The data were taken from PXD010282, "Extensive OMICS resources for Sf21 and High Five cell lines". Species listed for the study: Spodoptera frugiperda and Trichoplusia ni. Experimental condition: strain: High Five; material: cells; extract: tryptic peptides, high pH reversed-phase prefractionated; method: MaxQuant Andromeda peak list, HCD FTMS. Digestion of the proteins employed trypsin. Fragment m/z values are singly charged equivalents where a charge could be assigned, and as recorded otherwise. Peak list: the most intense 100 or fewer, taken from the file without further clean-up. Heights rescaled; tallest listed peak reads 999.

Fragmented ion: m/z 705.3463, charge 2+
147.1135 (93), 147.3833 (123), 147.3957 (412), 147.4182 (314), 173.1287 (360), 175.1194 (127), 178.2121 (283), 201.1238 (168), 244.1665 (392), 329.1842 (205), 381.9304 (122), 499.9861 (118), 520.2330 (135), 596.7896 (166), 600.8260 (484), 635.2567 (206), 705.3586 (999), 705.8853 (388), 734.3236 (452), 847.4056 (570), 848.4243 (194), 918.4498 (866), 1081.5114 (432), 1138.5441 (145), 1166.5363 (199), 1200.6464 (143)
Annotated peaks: 175.12 = y1 | 520.23 = y4 | 635.26 = y5 | 734.32 = y6 | 847.41 = y7 | 918.45 = y8 | 1081.51 = y9 | 201.12 = b2 | 329.18 = b3 | 173.13 = a2
Proposed peptide: SLQYALVDNAC[+57.0215]R
Certainty: very high
Modifications: carbamidomethylation on C11; Calculated mass: 1408.6769 Da; Precursor mass error: +0.8 ppm; Explained intensity: 43%; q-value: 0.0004; Neutral mass: 1408.678 Da; Stretches of unproven order: S1-L2, N9-C11